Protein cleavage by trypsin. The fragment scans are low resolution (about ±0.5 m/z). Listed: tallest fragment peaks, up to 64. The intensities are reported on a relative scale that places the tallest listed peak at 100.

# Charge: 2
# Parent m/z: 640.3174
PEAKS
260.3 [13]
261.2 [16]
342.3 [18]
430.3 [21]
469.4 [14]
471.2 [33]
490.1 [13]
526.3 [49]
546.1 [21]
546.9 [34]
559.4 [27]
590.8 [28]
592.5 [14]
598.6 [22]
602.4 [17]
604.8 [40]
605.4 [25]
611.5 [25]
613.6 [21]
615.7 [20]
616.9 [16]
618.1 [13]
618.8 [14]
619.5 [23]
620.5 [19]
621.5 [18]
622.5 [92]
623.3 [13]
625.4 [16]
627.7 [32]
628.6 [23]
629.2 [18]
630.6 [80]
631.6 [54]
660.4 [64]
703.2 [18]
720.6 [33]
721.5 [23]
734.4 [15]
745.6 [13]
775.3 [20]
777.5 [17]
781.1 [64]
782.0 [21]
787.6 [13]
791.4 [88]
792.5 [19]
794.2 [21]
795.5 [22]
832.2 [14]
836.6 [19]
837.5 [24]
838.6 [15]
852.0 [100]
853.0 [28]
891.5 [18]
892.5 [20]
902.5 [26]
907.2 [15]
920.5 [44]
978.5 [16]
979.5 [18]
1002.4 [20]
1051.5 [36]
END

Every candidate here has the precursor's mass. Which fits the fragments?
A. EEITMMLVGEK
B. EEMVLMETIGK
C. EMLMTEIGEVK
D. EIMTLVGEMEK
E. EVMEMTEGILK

E. For the b and y ions, the match counts are 0 for A, 3 for B, 2 for C, 0 for D and 11 for E.

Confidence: near certain
Interpreted peaks: 260.3: y2, 430.3: y4, 559.4: y5, 660.4: y6, 791.4: y7, 920.5: y8, 1051.5: y9, 526.3: y9^2, 471.2: b4-H2O, 703.2: b6-H2O, 832.2: b7-H2O, 1002.4: b9-H2O, 792.5: y7 isotope